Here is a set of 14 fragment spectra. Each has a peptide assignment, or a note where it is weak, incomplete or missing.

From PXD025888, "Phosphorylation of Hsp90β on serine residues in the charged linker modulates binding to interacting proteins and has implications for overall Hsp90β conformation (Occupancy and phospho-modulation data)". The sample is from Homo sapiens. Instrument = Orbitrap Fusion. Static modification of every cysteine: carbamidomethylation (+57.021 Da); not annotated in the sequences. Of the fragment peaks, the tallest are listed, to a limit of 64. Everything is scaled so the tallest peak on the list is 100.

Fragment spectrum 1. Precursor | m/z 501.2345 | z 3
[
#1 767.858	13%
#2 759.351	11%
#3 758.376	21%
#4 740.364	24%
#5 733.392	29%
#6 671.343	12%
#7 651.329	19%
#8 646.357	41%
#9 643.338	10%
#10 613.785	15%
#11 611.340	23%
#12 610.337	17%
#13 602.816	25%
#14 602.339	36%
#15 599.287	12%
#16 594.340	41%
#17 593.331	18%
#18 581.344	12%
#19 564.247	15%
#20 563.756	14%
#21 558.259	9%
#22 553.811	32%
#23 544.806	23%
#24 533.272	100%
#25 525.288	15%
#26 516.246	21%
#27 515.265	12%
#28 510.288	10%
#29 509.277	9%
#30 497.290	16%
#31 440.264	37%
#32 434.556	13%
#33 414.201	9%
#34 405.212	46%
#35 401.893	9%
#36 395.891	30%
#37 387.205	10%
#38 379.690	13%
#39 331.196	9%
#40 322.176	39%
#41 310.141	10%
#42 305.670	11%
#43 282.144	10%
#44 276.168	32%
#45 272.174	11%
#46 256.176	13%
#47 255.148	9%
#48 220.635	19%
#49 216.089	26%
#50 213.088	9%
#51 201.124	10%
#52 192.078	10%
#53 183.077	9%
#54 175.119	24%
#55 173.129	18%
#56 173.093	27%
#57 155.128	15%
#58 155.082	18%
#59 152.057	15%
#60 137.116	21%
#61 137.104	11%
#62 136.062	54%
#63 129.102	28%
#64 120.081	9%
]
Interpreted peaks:
- y1+, 175.119
- y2+, 276.168
- y3+, 405.212
- y4+, 533.272
- y5+, 646.357
- y6+, 733.392
- b3++, 173.093
- y3-H2O+, 387.205
- y4-H2O+, 515.265
- y4-NH3+, 516.246
- b4-H3PO4+, 414.201
- b6-H3PO4+, 558.259
- b7-H3PO4+, 671.343
- b8-H3PO4+, 758.376
- b8-H3PO4++, 379.690
Interpretation: TKDS(ph)GSISLQETR
Chance of being right: 35%
Next best: TKDSGS(ph)ISLQETR (35%); T(ph)KDSGSISLQETR (25%)

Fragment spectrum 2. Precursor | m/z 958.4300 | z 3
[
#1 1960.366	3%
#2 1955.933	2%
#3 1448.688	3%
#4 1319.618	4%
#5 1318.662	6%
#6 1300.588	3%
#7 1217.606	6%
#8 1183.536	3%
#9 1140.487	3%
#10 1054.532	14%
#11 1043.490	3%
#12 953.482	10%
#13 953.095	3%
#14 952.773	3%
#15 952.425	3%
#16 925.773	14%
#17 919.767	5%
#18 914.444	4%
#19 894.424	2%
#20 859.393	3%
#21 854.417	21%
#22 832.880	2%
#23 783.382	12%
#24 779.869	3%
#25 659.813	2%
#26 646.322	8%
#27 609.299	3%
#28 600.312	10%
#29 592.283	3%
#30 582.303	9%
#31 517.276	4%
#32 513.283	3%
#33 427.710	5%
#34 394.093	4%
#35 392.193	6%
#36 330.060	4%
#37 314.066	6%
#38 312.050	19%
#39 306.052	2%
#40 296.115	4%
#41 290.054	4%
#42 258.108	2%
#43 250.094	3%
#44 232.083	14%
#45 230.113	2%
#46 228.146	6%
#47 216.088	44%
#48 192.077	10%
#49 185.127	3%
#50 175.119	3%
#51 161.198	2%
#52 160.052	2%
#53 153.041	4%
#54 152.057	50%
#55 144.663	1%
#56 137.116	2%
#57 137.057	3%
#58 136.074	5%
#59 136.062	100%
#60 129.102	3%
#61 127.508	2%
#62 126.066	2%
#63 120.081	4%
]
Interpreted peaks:
- y1+, 175.119
- y4+, 517.276
- y5+, 646.322
- y6+, 783.382
- y6++, 392.193
- y7+, 854.417
- y7++, 427.710
- y8+, 953.482
- y9+, 1054.532
- y10+, 1217.606
- y10++, 609.299
- y11+, 1318.662
- y11++, 659.813
- b2+, 228.146
- b5+, 513.283
- b6+, 600.312
- b10+, 1140.487
- b23++, 1300.588
- b6-H2O+, 582.303
- b15-H3PO4++, 779.869
- prec-H3PO4+++, 925.773
- prec-H2O+++, 952.425
- prec-NH3+++, 952.773
- F immonium, 120.081
- Y immonium, 136.074
- prec-NH3+++ isotope, 953.095
Interpretation: RAPSTSPS(ph)FEGTQETYTVAHEENVR
Chance of being right: 50%
Next best: RAPSTSPSFEGT(ph)QETYTVAHEENVR (20%); RAPSTS(ph)PSFEGTQETYTVAHEENVR (20%)

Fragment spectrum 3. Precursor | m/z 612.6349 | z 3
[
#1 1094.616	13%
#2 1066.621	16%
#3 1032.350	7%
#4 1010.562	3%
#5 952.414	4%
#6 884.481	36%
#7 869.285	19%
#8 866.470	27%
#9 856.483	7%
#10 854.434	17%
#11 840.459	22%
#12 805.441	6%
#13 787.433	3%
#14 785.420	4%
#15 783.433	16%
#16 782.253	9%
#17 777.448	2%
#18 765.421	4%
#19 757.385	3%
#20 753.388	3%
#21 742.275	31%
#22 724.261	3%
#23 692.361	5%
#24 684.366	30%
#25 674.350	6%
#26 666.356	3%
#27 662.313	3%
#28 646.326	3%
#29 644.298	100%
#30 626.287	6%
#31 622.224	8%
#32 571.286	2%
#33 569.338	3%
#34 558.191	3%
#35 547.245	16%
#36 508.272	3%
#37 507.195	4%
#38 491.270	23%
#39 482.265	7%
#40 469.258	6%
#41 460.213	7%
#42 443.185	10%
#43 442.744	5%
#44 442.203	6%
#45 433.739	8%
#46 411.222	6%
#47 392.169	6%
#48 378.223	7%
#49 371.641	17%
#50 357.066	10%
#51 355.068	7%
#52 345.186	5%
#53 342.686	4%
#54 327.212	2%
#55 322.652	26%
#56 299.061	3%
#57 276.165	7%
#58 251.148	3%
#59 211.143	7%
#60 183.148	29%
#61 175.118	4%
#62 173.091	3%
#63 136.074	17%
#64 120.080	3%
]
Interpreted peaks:
- y1+, 175.118
- y2+, 276.165
- y4+, 558.191
- y6+, 742.275
- y6++, 371.641
- y8+, 952.414
- b3+, 327.212
- b5+, 569.338
- b6+, 684.366
- b6++, 342.686
- b7+, 783.433
- b8+, 884.481
- b8++, 442.744
- b9++, 491.270
- b10+, 1094.616
- y3-H3PO4+, 345.186
- y4-H3PO4+, 460.213
- y5-H3PO4+, 547.245
- y6-H3PO4+, 644.298
- y6-H2O+, 724.261
- y6-H3PO4++, 322.652
- y7-H3PO4+, 757.385
- y8-H3PO4+, 854.434
- b6-H2O+, 666.356
- b7-H2O+, 765.421
- b8-H2O+, 866.470
- b8-H2O++, 433.739
- b9-H2O++, 482.265
- a8+, 856.483
- a10+, 1066.621
- int(PI-CO), 183.148
- int(PI), 211.143
Interpretation: IGRIEDVTPIPSDS(ph)TR
Chance of being right: 95%
Next best: IGRIEDVTPIPSDST(ph)R (5%)

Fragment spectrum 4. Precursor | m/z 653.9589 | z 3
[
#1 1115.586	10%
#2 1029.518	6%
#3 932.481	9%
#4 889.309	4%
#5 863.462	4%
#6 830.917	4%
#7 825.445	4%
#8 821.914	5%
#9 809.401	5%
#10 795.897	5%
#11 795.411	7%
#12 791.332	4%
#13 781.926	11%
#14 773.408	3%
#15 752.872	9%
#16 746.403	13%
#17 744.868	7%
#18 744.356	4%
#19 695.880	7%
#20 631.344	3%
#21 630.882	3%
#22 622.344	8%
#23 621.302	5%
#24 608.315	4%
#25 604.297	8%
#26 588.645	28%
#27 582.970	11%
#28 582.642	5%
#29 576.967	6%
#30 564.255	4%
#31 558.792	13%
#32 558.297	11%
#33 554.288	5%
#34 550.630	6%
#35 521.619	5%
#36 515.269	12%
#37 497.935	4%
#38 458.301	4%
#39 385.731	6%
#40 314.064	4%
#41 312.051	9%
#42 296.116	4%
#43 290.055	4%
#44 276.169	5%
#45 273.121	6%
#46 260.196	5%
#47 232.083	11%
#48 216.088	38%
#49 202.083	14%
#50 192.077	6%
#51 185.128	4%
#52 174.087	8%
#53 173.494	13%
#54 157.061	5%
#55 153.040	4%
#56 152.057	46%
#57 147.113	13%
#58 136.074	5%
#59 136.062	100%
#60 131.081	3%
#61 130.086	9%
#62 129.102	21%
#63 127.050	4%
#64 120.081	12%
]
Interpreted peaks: nothing assigned
Interpretation: no confident match

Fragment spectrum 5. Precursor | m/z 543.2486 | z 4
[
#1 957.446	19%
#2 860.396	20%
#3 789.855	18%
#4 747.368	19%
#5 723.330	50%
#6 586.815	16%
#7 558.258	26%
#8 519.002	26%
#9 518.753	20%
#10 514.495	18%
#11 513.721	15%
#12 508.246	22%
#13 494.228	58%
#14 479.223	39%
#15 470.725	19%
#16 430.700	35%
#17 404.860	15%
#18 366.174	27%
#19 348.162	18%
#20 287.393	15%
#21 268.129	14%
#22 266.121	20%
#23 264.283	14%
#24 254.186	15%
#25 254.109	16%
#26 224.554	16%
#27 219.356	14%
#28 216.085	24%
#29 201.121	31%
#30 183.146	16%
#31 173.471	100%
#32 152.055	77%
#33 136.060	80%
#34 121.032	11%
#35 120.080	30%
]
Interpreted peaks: nothing assigned
Interpretation: no reliable match

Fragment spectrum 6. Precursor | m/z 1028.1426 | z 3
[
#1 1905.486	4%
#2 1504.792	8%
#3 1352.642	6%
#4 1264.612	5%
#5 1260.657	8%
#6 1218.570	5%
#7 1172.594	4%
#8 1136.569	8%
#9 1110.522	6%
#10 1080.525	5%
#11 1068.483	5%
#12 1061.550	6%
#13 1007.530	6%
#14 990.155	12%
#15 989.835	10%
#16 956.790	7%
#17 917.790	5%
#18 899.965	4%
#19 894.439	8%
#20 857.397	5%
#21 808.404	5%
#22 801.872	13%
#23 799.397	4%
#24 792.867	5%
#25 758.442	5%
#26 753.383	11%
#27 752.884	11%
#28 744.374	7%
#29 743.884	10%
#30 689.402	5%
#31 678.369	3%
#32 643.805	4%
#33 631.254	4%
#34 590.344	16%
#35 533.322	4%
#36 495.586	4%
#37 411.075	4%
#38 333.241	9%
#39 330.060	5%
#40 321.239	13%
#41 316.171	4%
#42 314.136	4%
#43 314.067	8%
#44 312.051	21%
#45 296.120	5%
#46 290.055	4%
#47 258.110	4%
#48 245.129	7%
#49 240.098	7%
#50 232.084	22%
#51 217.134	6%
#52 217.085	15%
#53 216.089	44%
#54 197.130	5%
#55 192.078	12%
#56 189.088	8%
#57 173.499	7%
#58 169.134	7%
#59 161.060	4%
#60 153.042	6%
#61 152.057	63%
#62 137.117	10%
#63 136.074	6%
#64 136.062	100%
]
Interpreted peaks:
- y2+, 321.239
- y4+, 533.322
- y5+, 590.344
- y6+, 689.402
- y14++, 801.872
- b2+, 217.085
- b3+, 314.136
- b6+, 678.369
- b8+, 894.439
- b10+, 1110.522
- b12+, 1352.642
- y1-H2O+, 137.117
- y7-H3PO4+, 758.442
- y10-H3PO4+, 1061.550
- y12-H3PO4+, 1260.657
- y14-H3PO4+, 1504.792
- y14-H3PO4++, 752.884
- y14-H2O++, 792.867
- y15-NH3++, 857.397
- y22-H3PO4++, 1218.570
- b3-H2O+, 296.120
- a2+, 189.088
- int(PFA), 316.171
- int(PVK(+8)), 333.241
- y14-H3PO4++ isotope, 753.383
Interpretation: SEPVK(+8)EESSELEQPFAQDTSS(ph)VGPDR(+10)K(+8)
Chance of being right: 80%
Next best: SEPVK(+8)EESSELEQPFAQDTS(ph)SVGPDR(+10)K(+8) (15%); SEPVK(+8)EESSELEQPFAQDT(ph)SSVGPDR(+10)K(+8) (5%)

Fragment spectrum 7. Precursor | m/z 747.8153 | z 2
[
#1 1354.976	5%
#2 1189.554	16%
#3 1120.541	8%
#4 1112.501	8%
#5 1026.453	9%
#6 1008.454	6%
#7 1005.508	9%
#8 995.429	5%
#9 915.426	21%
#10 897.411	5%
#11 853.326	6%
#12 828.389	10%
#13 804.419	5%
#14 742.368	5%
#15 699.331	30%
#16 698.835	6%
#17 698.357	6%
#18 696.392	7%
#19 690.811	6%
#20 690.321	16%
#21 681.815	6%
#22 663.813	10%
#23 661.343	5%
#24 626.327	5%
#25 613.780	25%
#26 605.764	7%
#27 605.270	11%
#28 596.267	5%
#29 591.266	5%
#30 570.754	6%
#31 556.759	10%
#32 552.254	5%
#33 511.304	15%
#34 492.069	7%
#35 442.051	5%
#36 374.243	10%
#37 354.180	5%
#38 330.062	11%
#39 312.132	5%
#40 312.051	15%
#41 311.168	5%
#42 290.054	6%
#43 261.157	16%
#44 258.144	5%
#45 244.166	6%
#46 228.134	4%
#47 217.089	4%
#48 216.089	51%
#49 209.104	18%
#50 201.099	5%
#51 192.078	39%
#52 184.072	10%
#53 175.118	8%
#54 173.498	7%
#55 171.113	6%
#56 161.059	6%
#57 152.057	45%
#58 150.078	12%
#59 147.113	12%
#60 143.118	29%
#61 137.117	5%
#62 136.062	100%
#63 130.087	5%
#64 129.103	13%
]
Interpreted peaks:
- y1+, 147.113
- y2+, 261.157
- y3+, 374.243
- y4+, 511.304
- y5+, 626.327
- y7+, 828.389
- y8+, 915.426
- b2+, 171.113
- y1-H2O+, 129.103
- y1-NH3+, 130.087
- y8-H2O+, 897.411
- y9-NH3+, 1026.453
- y10-H3PO4+, 1112.501
- y10-H3PO4++, 556.759
- y11-H3PO4++, 613.780
- b4-H3PO4+, 354.180
- a2+, 143.118
- prec-H3PO4++, 698.835
Interpretation: GLNS(ph)QSSDDHLNK
Chance of being right: 98%

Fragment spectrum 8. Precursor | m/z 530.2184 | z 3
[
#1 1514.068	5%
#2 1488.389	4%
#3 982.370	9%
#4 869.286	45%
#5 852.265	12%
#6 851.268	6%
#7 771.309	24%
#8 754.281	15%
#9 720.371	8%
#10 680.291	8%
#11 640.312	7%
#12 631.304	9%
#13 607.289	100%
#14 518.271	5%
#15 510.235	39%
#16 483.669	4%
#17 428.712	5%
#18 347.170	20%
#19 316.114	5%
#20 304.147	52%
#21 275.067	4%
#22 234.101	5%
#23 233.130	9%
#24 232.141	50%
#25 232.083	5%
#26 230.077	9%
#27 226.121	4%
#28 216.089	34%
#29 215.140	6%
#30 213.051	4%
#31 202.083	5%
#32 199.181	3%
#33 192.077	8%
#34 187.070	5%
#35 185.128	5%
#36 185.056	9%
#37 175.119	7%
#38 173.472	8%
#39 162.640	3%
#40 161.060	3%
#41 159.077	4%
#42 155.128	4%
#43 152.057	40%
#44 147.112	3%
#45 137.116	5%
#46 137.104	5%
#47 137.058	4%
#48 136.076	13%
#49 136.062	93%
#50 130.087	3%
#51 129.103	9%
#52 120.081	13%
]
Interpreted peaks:
- y1+, 175.119
- y2+, 232.141
- y3+, 347.170
- y4+, 510.235
- y5+, 607.289
- y5++, 304.147
- y6+, 720.371
- y12++, 680.291
- b2+, 230.077
- b8+, 869.286
- b9+, 982.370
- y12-H3PO4++, 631.304
- b2-NH3+, 213.051
- b8-H3PO4+, 771.309
- b8-H2O+, 851.268
- b8-NH3+, 852.265
- a2+, 202.083
- Y immonium, 136.076
Interpretation: DNGS(ph)RSGDLPYDGR
Chance of being right: 60%
Next best: DNGSRS(ph)GDLPYDGR (40%)

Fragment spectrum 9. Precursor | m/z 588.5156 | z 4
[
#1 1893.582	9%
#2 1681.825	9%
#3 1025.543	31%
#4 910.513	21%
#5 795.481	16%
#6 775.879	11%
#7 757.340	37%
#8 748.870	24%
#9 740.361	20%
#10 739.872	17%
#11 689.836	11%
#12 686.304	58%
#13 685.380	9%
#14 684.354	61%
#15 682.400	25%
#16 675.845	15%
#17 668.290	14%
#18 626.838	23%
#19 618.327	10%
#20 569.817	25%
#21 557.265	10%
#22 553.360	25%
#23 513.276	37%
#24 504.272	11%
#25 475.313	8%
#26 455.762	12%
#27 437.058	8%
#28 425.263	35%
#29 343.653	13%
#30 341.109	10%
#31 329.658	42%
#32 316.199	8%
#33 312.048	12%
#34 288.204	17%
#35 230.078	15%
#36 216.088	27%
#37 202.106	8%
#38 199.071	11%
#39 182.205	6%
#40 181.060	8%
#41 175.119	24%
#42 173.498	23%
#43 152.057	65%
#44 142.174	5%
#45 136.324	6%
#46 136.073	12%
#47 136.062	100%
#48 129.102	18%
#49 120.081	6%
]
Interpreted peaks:
- y1+, 175.119
- y2+, 288.204
- y3+, 425.263
- y4+, 553.360
- y5+, 682.400
- y6+, 795.481
- y7+, 910.513
- y7++, 455.762
- y8+, 1025.543
- y8++, 513.276
- y9++, 569.817
- y10++, 626.838
- y11++, 684.354
- y12++, 748.870
- y8-H2O++, 504.272
- y10-NH3++, 618.327
- y11-NH3++, 675.845
- y12-H2O++, 739.872
- y12-NH3++, 740.361
- y13-NH3++, 775.879
- b5-H3PO4+, 557.265
- b6-H3PO4+, 686.304
- b6-H3PO4++, 343.653
- b7-H3PO4+, 757.340
- int(DN), 230.078
Interpretation: KETES(ph)EAEDNLDDLEKHLR
Chance of being right: 75%
Next best: KET(ph)ESEAEDNLDDLEKHLR (25%)

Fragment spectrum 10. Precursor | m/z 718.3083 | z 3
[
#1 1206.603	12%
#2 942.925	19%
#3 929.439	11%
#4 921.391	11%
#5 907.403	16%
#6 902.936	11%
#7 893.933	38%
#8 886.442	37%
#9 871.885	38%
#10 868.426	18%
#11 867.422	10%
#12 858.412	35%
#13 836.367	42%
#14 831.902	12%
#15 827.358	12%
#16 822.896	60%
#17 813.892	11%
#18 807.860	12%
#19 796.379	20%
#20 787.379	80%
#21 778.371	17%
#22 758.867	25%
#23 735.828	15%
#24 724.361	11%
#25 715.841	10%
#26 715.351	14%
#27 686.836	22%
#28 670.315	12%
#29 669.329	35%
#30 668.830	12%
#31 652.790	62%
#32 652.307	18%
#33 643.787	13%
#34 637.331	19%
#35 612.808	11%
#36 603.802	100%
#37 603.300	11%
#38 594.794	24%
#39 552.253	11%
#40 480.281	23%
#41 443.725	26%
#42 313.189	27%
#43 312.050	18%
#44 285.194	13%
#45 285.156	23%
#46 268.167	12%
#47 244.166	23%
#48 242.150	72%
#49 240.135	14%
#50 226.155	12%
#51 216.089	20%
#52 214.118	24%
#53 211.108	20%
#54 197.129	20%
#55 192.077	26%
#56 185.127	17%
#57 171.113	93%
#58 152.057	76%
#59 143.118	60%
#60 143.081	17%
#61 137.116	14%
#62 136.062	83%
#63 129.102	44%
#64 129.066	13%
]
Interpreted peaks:
- y1+, 185.127
- y3+, 480.281
- y7+, 886.442
- y7++, 443.725
- y11++, 652.790
- b2+, 171.113
- b3+, 242.150
- b4+, 313.189
- y7-H2O+, 868.426
- y11-H3PO4+, 1206.603
- y11-H3PO4++, 603.802
- y11-H2O++, 643.787
- y13-H3PO4++, 735.828
- y15-H3PO4++, 807.860
- y16-H3PO4++, 836.367
- y17-H3PO4++, 871.885
- y18-H3PO4++, 907.403
- y19-H3PO4++, 942.925
- a2+, 143.118
- a4+, 285.194
- int(AG), 129.066
- int(AA), 143.081
- int(AAA), 214.118
- int(AAAA), 285.156
Interpretation: VAAAAGSGPS(ph)PPGS(ph)PGHDR(+10)ER(+10)
Chance of being right: 85%
Next best: VAAAAGS(ph)GPSPPGS(ph)PGHDR(+10)ER(+10) (10%)

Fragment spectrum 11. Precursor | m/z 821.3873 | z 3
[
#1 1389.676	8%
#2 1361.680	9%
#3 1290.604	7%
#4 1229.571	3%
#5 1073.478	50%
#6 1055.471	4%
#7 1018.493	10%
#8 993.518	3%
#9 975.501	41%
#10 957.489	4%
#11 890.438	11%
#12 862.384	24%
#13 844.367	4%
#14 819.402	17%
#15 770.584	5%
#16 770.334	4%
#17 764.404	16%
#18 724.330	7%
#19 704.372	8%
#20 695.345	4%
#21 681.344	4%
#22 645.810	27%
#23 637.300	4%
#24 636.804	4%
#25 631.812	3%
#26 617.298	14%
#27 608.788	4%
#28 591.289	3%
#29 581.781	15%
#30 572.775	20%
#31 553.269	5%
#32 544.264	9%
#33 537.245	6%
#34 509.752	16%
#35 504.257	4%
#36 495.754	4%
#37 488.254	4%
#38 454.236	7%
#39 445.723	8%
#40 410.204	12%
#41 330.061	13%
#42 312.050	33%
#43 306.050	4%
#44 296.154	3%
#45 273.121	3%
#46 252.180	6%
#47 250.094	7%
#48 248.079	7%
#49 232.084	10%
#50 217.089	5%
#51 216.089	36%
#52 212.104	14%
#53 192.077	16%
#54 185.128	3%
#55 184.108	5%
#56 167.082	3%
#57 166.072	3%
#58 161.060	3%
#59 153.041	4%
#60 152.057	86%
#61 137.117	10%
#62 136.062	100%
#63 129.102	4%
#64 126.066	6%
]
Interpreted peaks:
- y2+, 252.180
- y8+, 862.384
- y10+, 1073.478
- y10++, 537.245
- y12+, 1229.571
- b4+, 504.257
- b5+, 591.289
- b6+, 704.372
- b7+, 819.402
- b7++, 410.204
- b8+, 890.438
- b8++, 445.723
- b9+, 1018.493
- b9++, 509.752
- b10++, 553.269
- b11++, 581.781
- b12++, 617.298
- b13+, 1290.604
- b13++, 645.810
- b14+, 1389.676
- b14++, 695.345
- y1-H2O+, 137.117
- y8-H3PO4+, 764.404
- y8-H2O+, 844.367
- y10-H3PO4+, 975.501
- y10-H2O+, 1055.471
- y10-H3PO4++, 488.254
- b10-H2O++, 544.264
- b11-H2O++, 572.775
- b12-NH3++, 608.788
- b13-H2O++, 636.804
- b13-NH3++, 637.300
- a14+, 1361.680
- int(PN-CO), 184.108
- int(PN), 212.104
- int(QSG), 273.121
Interpretation: R(+10)EHASIDAQSGAGVPNPSTSAS(ph)PK(+8)
Chance of being right: 45%
Next best: R(+10)EHASIDAQSGAGVPNPSTS(ph)ASPK(+8) (30%); R(+10)EHASIDAQSGAGVPNPS(ph)TSASPK(+8) (15%); R(+10)EHASIDAQSGAGVPNPST(ph)SASPK(+8) (10%)

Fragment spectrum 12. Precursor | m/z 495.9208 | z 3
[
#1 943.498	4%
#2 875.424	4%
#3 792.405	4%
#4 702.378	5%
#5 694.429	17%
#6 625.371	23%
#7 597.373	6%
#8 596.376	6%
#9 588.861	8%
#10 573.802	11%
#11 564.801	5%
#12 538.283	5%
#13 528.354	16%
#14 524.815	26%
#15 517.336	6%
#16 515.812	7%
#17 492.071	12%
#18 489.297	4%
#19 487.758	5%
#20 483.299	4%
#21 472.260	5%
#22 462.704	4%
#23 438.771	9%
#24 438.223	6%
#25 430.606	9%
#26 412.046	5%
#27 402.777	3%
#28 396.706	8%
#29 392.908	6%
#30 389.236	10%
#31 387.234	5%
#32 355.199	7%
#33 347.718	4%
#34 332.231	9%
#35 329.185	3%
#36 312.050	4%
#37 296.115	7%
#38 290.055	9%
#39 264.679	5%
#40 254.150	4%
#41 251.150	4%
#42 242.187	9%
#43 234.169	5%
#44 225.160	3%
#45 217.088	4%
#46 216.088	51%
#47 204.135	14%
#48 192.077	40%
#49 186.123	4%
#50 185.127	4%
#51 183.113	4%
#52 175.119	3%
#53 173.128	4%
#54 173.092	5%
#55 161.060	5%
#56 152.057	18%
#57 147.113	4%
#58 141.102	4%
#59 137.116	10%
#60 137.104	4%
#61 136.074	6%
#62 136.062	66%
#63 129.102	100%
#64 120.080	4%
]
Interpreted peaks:
- y1+, 147.113
- y2+, 204.135
- y3+, 332.231
- y5+, 528.354
- y5++, 264.679
- y7+, 792.405
- y7++, 396.706
- b2+, 242.187
- y1-H2O+, 129.102
- y2-H2O+, 186.123
- y6-H3PO4+, 597.373
- y7-H3PO4+, 694.429
- y7-H3PO4++, 347.718
- y8-H3PO4++, 438.223
- y9-H3PO4++, 487.758
- y10-H3PO4++, 538.283
- y11-H3PO4++, 573.802
- b2-NH3+, 225.160
- b6-H3PO4+, 596.376
Interpretation: LKATVT(ph)PS(ph)PVKGK
Chance of being right: 99%

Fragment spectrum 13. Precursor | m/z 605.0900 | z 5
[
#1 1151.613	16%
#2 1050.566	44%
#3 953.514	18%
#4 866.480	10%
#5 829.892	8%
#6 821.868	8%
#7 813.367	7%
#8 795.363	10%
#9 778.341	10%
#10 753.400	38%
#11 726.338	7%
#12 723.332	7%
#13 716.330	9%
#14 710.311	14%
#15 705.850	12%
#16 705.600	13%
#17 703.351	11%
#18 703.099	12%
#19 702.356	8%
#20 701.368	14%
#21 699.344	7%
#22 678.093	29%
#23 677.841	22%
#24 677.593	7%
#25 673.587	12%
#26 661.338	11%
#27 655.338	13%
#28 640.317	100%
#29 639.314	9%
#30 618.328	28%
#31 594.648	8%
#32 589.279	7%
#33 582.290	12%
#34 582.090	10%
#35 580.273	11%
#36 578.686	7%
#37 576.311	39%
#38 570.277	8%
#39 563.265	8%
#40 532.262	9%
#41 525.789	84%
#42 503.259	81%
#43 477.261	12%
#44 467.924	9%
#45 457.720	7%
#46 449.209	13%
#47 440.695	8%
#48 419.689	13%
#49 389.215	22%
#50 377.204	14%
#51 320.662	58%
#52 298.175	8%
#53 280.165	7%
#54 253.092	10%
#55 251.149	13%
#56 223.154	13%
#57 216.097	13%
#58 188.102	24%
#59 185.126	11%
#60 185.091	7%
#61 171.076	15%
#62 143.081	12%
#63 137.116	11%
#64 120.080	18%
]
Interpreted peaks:
- y1+, 185.126
- y3+, 389.215
- y4+, 503.259
- y5+, 640.317
- y5++, 320.662
- y6+, 753.400
- y6++, 377.204
- y7+, 866.480
- y8+, 953.514
- y8++, 477.261
- y9+, 1050.566
- y9++, 525.789
- y10+, 1151.613
- y10++, 576.311
- y12+++, 467.924
- y15+++, 594.648
- y16+++, 618.328
- y17+++, 661.338
- b2+, 216.097
- b6+, 726.338
- b5-NH3+, 580.273
- b7-H3PO4+, 795.363
- a2+, 188.102
- int(PS), 185.091
- int(HI-CO), 223.154
- int(HI), 251.149
- int(DH), 253.092
- int(PSL-H2O), 280.165
- int(PSL), 298.175
- F immonium, 120.080
Interpretation: NTSR(+10)QES(ph)FEAEK(+8)DHITPSLLHNGFR(+10)
Chance of being right: 90%
Next best: NTS(ph)R(+10)QESFEAEK(+8)DHITPSLLHNGFR(+10) (5%)

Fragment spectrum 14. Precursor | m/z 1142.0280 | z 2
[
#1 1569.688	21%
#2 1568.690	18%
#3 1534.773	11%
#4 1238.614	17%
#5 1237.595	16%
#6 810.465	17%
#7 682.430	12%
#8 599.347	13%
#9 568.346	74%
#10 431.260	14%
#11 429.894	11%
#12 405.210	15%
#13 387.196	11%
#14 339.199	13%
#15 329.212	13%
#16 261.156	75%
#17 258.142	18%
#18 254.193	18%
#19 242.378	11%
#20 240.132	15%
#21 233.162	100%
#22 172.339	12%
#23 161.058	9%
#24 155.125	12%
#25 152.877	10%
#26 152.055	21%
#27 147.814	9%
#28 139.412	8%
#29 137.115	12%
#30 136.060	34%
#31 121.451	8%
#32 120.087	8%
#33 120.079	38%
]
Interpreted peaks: nothing assigned
Interpretation: no reliable match